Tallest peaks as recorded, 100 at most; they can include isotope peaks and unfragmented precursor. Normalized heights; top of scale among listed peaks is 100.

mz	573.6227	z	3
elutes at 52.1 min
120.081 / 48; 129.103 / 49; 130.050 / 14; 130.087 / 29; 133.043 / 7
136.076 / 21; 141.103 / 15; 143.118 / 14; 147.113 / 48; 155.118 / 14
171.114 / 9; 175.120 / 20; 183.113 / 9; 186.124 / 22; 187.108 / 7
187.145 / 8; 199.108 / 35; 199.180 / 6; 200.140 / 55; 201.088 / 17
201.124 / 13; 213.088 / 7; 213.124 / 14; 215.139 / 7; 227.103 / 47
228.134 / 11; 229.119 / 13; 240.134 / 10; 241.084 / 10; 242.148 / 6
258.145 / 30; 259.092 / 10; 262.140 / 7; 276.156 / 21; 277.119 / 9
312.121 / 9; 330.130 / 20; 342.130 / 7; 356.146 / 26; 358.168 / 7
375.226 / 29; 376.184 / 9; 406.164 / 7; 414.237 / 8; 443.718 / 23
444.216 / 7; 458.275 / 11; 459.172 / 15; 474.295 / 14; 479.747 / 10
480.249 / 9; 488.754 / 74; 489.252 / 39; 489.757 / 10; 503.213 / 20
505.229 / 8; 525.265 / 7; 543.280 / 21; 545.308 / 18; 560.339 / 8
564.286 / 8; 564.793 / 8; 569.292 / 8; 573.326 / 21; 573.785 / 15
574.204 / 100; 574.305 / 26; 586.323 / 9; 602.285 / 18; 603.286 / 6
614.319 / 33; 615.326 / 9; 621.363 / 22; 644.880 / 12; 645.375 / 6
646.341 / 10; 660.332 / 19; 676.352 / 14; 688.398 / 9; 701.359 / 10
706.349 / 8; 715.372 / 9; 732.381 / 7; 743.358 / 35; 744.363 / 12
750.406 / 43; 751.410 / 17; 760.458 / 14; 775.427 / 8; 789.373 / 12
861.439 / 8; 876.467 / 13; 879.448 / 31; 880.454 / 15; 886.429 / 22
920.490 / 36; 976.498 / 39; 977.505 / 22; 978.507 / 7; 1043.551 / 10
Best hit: [+57.0215]-KVEEAEPEEFVVEK (85%)
Formula: C76H119N17O28
Intensity explained: 52%
Bonds covered: 12 of 13
Organism: Homo sapiens
Precursor neutral mass: 1717.846 Da
Annotated peaks: 120.081 is imm F, 129.103 is y1-H2O, 130.087 is y1-NH3, 147.113 is y1, 186.124 is b1, 199.108 is b3-NH3++, 258.145 is y2-H2O, 276.156 is y2, 312.121 is int EEA-H2O, 330.130 is int EEA, 356.146 is int EPE, 375.226 is y3, 406.164 is int EEF, 414.237 is b3, 459.172 is int EEAE, 474.295 is y4, 479.747 is y8-H2O++, 480.249 is y8-H2O++ 13C, 488.754 is y8++, 489.252 is y8++ 13C, 489.757 is y8++ 13C2, 503.213 is int PEEF, 505.229 is int EEFV, 525.265 is b4-H2O, 543.280 is b4, 586.323 is a5, 602.285 is int PEEFV, 603.286 is int PEEFV 13C, 614.319 is b5, 615.326 is b5 13C, 621.363 is y5, 743.358 is b6, 744.363 is b6 13C, 750.406 is y6, 751.410 is y6 13C, 861.439 is y7-H2O, 879.448 is y7, 880.454 is y7 13C, 976.498 is y8, 977.505 is y8 13C, 978.507 is y8 13C2

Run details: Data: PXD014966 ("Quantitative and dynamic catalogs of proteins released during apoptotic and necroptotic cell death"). Species: Homo sapiens. Sample conditions: time: 7 h; method: label-free. Peptides were produced with trypsin as the protease. Dissociation method: HCD.